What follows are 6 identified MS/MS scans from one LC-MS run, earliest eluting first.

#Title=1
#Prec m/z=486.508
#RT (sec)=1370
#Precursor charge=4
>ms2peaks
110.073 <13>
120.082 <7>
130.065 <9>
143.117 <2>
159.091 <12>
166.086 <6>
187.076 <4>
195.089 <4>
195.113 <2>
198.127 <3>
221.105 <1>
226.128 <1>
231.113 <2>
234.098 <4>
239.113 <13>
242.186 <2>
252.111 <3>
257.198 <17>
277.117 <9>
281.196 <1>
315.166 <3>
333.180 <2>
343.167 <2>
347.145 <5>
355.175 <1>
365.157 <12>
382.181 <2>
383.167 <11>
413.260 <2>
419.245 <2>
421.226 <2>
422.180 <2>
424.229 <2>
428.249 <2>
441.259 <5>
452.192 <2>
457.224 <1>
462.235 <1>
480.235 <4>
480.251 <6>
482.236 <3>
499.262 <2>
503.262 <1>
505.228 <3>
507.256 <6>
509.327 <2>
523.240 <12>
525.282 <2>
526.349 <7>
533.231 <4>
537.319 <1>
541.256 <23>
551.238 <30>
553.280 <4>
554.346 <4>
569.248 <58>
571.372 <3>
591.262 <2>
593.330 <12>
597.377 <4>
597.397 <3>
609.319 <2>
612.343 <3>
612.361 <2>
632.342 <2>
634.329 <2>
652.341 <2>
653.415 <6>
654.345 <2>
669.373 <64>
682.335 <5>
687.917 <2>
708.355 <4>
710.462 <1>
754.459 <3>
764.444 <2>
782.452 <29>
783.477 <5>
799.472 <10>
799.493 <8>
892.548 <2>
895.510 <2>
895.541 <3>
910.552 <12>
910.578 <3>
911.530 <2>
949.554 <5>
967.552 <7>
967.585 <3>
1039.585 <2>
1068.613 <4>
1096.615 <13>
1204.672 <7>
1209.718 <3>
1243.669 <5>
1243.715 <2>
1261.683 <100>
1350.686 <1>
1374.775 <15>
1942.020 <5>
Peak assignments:
  166.086 y1 +F
  480.251 y4 +KGE
  593.330 y5 +L
  708.355 y6 +D
  1204.672 y10
  1261.683 y11 +G
  421.226 y11^3
  1374.775 y12 +I
  239.113 b2 +HT
  383.167 b4 +GS
  569.248 b5 +W
  682.335 b6 +I
  1350.686 b12
  277.117 y2-H2O
  462.235 y4-H2O
  1243.669 y11-H2O
  221.105 b2-H2O
  365.157 b4-H2O
  551.238 b5-H2O
  553.280 b10-NH3^2
  609.319 b11-H2O^2
  355.175 a4
  541.256 a5
  654.345 a6
  242.186 int. LK
  315.166 int. KGE
  343.167 int. NLD
  428.249 int. LKGE
  441.259 int. GLRN
  499.262 int. RNLD
  110.073 immonium H
  120.082 immonium F
  159.091 immonium W
Candidates:
  HTGSWIGLRNLDLKGEF (prob. 0.99)

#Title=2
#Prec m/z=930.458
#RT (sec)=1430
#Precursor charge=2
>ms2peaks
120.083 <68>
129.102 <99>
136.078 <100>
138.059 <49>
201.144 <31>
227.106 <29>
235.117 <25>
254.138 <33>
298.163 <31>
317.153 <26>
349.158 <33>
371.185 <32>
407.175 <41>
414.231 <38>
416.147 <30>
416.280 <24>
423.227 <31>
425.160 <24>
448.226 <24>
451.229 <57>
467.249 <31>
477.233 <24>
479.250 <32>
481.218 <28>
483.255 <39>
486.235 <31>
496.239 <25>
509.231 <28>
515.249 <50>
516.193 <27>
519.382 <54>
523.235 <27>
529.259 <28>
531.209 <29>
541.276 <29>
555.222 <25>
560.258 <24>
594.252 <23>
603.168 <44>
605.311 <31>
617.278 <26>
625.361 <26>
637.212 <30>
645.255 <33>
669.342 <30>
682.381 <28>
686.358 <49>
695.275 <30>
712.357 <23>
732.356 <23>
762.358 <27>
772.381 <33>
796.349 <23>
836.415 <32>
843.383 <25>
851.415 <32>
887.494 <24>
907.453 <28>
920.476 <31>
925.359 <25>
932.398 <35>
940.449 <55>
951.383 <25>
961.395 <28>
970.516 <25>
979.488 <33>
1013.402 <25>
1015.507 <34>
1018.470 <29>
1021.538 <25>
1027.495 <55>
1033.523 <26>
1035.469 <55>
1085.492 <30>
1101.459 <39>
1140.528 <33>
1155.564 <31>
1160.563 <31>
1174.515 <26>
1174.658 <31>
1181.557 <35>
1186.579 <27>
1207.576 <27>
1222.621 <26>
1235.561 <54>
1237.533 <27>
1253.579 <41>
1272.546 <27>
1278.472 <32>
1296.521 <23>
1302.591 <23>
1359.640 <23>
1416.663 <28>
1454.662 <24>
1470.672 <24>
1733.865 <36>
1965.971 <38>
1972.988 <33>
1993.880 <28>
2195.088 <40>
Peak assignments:
  940.449 y8
  1027.495 y9 +S
  1174.515 y10 +F
  1302.591 y11 +Q
  1416.663 y12 +N
  686.358 b6
  920.476 b8 +FS
  1035.469 b9 +D
  1253.579 b11 +MS
  129.102 y1-H2O
  541.276 b5-NH3
  669.342 b6-NH3
  1018.470 b9-NH3
  509.231 b9-H2O^2
  1235.561 b11-H2O
  1454.662 b13-NH3
  120.083 immonium F
Candidates:
  KMALNQFSDMSFAEIK (prob. 0.90)

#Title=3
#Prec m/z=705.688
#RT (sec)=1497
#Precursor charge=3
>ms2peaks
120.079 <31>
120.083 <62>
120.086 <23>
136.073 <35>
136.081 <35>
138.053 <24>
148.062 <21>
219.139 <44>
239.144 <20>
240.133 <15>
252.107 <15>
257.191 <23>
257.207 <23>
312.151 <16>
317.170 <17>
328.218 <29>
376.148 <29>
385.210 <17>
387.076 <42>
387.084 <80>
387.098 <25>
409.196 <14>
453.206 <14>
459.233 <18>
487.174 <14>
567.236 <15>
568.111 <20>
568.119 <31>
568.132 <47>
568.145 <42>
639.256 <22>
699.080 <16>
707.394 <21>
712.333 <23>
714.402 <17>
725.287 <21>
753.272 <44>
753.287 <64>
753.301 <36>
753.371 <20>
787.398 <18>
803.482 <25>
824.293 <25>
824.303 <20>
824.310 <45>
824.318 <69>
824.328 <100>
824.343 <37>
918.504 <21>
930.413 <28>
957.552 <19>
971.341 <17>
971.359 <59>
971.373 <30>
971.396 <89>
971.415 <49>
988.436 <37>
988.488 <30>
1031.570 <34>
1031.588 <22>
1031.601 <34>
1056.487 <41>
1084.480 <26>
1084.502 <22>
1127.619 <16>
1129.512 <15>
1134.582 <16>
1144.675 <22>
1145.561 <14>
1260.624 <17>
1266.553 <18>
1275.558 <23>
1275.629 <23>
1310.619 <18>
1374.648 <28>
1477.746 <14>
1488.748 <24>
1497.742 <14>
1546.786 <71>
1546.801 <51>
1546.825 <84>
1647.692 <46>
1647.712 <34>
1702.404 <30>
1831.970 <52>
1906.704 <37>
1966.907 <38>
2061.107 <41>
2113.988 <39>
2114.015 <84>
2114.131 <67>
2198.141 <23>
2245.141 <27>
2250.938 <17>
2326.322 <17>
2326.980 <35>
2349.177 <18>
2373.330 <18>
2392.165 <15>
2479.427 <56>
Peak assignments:
  803.482 y6
  918.504 y7 +D
  1031.588 y8 +L
  1144.675 y9 +I
  252.107 b2 +HN
  639.256 b5 +EEE
  753.287 b6 +N
  824.318 b7 +A
  971.396 b8 +F
  1084.480 b9 +I
  1127.619 y9-NH3
  725.287 a6
  1056.487 a9
  120.079 immonium F
Candidates:
  HNEEENAFILDTLKKQW (prob. 0.90)

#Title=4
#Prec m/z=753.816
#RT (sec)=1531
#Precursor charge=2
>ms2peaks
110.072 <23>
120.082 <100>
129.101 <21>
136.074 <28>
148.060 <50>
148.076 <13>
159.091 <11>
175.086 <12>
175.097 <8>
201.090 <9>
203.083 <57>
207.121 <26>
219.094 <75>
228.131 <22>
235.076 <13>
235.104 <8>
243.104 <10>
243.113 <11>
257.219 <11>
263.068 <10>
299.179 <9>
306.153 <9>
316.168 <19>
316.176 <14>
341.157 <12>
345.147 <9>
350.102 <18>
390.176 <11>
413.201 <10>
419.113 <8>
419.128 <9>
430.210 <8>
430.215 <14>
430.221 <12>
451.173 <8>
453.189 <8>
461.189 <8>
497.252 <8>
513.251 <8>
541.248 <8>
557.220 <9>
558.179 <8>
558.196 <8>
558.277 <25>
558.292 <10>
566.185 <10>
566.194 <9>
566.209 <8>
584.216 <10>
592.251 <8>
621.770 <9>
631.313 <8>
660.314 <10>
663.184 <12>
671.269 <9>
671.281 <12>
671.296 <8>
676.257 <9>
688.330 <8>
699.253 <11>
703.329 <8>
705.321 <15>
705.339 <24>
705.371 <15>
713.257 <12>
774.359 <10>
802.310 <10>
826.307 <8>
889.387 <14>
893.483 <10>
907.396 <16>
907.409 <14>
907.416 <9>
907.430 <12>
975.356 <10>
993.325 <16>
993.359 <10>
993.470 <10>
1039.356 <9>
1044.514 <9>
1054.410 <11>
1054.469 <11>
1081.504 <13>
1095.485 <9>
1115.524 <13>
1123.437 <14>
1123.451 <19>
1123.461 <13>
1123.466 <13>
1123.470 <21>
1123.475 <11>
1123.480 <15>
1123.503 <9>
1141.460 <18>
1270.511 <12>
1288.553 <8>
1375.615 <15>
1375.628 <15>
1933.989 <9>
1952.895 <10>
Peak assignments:
  148.060 y1 +E
  219.094 y2 +A
  453.189 y4 +SF
  802.310 y7 +SDM[+15.9949]
  1375.615 y12
  203.083 b2 +MA
  316.168 b3 +L
  430.210 b4 +N
  558.277 b5 +Q
  705.339 b6 +F
  907.396 b8 +SD
  1054.410 b9 +M[+15.9949]
  1141.460 b10 +S
  1288.553 b11 +F
  201.090 y2-H2O
  413.201 b4-NH3
  541.248 b5-NH3
  688.330 b6-NH3
  774.359 b7-H2O
  889.387 b8-H2O
  1123.451 b10-H2O
  1270.511 b11-H2O
  175.086 a2
  350.102 int. SDM[+15.9949]
  390.176 int. NQF
  120.082 immonium F
Candidates:
  MALNQFSDM[+15.9949]SFAE (prob. 0.99)

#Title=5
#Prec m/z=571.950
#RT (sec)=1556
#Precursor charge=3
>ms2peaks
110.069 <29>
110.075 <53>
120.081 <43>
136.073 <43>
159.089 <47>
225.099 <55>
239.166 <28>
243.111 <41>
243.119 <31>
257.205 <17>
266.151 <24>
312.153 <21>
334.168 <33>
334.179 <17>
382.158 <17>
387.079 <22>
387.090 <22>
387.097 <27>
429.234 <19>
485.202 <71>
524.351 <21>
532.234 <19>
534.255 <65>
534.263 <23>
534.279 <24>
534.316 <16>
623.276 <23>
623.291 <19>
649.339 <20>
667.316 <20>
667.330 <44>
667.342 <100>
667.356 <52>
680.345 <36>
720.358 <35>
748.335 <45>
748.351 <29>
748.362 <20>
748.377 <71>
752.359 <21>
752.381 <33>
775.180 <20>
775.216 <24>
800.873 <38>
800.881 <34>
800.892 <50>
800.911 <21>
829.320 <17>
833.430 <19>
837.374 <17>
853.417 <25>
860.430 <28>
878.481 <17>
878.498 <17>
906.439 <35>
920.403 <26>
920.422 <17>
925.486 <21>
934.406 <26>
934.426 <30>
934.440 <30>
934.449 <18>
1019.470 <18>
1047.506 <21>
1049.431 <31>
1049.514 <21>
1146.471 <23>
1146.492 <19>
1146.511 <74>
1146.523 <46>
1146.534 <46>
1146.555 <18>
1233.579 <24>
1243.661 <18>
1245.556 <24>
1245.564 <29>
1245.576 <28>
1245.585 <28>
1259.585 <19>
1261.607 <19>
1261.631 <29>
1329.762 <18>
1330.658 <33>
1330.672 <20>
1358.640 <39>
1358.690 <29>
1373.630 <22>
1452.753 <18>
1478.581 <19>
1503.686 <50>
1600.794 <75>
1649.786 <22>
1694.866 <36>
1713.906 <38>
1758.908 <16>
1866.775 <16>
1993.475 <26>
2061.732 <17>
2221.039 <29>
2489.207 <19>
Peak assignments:
  243.111 y2 +HS
  667.342 y6
  334.179 y6^2
  853.417 y7 +W
  1243.661 y10 +RAY
  1503.686 y12 +EM
  752.359 y12^2
  1600.794 y13 +P
  800.881 y13^2
  534.255 y13^3
  1047.506 b8
  1259.585 b10 +PD
  1358.640 b11 +V
  225.099 y2-H2O
  649.339 y6-H2O
  680.345 b6-H2O
  1330.658 a11
  312.153 int. PDV
  748.351 int. PEMRAY
  110.069 immonium H
  136.073 immonium Y
  159.089 immonium W
Candidates:
  LPEMRAYWPDVIHS (prob. 0.99)

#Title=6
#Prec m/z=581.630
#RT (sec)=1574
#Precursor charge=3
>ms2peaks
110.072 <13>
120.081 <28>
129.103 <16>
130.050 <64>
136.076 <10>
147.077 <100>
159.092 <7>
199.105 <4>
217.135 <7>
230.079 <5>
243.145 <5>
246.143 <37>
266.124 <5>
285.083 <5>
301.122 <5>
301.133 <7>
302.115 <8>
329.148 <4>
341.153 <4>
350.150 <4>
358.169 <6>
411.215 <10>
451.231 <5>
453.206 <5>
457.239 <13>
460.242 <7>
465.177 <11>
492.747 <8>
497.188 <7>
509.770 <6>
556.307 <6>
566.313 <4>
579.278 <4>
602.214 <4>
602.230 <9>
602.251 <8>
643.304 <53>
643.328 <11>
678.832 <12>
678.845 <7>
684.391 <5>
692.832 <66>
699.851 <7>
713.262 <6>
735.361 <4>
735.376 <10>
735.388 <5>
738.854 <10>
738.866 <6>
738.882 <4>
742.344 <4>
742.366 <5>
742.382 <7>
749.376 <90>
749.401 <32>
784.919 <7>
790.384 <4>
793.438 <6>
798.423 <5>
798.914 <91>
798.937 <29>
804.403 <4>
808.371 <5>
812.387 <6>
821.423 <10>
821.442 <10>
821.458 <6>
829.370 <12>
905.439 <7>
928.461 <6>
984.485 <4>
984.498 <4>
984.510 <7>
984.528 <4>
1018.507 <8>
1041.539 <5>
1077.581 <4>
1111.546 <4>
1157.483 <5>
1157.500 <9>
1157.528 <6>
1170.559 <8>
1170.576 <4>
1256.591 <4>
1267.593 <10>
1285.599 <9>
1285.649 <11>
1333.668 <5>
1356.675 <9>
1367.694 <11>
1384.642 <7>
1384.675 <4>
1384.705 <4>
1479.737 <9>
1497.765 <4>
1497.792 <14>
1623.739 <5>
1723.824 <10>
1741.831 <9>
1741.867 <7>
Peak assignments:
  147.077 y1 +Q
  246.143 y2 +V
  243.145 b2 +KN
  358.169 b3 +D
  457.239 b4 +V
  556.307 b5 +V
  821.423 b7 +QH
  411.215 b7^2
  984.485 b8 +Y
  492.747 b8^2
  1170.576 b9 +W
  1285.599 b10 +D
  643.304 b10^2
  1384.675 b11 +V
  692.832 b11^2
  1497.765 b12 +L
  749.376 b12^2
  798.914 b13^2 +V
  130.050 y1-NH3
  742.382 y6-NH3
  905.439 y7-NH3
  1041.539 y8-H2O
  1170.559 y9-NH3
  1367.694 y11-H2O
  742.366 y12-NH3^2
  341.153 b3-NH3
  804.403 b7-NH3
  1267.593 b10-H2O
  1479.737 b12-H2O
  790.384 b13-NH3^2
  793.438 a7
  1356.675 a11
  230.079 int. ND
  266.124 int. QH
  301.133 int. HY
  302.115 int. WD
  329.148 int. NDV
  350.150 int. YW
  465.177 int. YWD
  602.230 int. HYWD
  110.072 immonium H
  136.076 immonium Y
  159.092 immonium W
Candidates:
  KNDVVQHYWDVLVQ (prob. 0.99)

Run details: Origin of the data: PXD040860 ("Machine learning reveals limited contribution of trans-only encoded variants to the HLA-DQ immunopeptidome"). Sample species: Homo sapiens. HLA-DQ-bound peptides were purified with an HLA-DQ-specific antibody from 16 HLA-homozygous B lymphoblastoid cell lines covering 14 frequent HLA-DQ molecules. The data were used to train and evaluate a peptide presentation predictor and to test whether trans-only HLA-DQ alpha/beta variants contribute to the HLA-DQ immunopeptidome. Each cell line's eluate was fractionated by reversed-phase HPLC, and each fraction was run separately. The sample: run type: fraction series; strain: IHW09004; material: HLA-homozygous B lymphoblastoid cells; medium: RPMI with 15% fetal bovine serum and sodium pyruvate; extract: HLA-DQ-bound peptides (SPVL3 antibody affinity eluate); fraction: RP-HPLC fraction 24. No digest: the peptides were measured without adding a protease. Source instrument: TripleTOF 5600.